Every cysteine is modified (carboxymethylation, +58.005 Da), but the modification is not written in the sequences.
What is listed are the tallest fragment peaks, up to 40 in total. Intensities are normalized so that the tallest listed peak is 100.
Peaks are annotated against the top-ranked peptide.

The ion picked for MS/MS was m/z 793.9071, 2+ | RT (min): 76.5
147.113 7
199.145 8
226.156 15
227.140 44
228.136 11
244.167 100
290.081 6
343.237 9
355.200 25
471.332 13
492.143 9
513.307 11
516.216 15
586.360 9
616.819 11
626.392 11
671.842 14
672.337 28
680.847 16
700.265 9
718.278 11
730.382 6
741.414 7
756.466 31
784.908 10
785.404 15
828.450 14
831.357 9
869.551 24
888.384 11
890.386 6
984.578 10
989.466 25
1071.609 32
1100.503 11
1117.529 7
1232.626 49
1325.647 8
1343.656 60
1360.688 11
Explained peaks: y1 = 147.113; a2 = 199.145; y2-H2O = 226.156; b2 = 227.140; internal-VQ = 228.136; y2 = 244.167; internal-QC = 290.081; y3 = 343.237; b3 = 355.200; y4 = 471.332; internal-QCSD = 492.143; b4 = 516.216; y5 = 586.360; y11^2 = 616.819; y12-H2O^2 = 671.842; b12^2 = 672.337; y12^2 = 680.847; b6-H2O = 700.265; b6 = 718.278; y13^2 = 730.382; y7 = 756.466; p-H2O^2 = 784.908; p-NH3^2 = 785.404; b7 = 831.357; y8 = 869.551; b8 = 888.384; y9 = 984.578; y10 = 1071.609; y11 = 1232.626; b12-H2O = 1325.647; b12 = 1343.656; y12 = 1360.688
Likeliest peptide: (+27.99)-VVQCSDLGLDKVPK
How sure: 0.90
Close rivals: none found
PTMs: formylation on the N-terminus | Monoisotopic mass: 1585.8022 Da | Intensity explained: 87% | Bonds covered: 13 of 13 | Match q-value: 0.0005 | Measured neutral mass: 1585.800 Da

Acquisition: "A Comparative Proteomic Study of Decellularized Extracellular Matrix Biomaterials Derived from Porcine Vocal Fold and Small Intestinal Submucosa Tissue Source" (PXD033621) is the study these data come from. Species sampled: Sus scrofa. Experimental condition: material: vocal fold; treatment: decellularized. Digestion of the proteins employed trypsin. Acquisition instrument: Orbitrap Fusion.